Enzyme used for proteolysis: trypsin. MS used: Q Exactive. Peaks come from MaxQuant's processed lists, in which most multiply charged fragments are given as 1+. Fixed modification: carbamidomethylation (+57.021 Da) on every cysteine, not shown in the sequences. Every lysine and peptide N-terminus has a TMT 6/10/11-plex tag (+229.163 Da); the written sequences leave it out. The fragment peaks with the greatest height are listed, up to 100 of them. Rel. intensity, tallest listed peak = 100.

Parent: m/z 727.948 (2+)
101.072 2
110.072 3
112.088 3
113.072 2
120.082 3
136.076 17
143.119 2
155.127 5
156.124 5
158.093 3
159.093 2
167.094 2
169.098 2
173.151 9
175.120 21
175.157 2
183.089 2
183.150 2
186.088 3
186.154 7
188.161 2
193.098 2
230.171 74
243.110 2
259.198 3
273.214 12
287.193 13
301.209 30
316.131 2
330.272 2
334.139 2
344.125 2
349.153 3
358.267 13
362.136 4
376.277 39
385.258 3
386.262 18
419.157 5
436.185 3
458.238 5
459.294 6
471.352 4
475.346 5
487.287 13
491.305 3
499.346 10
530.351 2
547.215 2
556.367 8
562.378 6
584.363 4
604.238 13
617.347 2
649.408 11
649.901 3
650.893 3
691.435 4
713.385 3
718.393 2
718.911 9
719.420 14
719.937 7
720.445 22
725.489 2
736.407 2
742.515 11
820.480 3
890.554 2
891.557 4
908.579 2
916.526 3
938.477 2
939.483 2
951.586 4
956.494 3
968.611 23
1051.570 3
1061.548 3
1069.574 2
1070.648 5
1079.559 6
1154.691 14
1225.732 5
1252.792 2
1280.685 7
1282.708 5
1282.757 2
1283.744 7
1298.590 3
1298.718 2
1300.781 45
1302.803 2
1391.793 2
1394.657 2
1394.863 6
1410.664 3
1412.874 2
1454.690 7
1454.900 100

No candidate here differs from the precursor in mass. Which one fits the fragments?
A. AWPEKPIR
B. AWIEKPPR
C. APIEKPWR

A - AWPEKPIR. Series b and y, matched ions: 9 for A, 5 for B and 3 for C.

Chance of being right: 95%
Matched peaks: y1 (175.120), y3 (385.258), y4 (742.515), y6 (968.611), y7 (1154.691), b1 (301.209), b2 (487.287), b4 (713.385), b5 (1070.648), y1-17 (158.093), y4-17 (725.489), y6-17 (951.586), a1 (273.214), a2 (459.294), p (1454.900), imm R-17 (112.088), imm W (159.093), cleaved tag (230.171)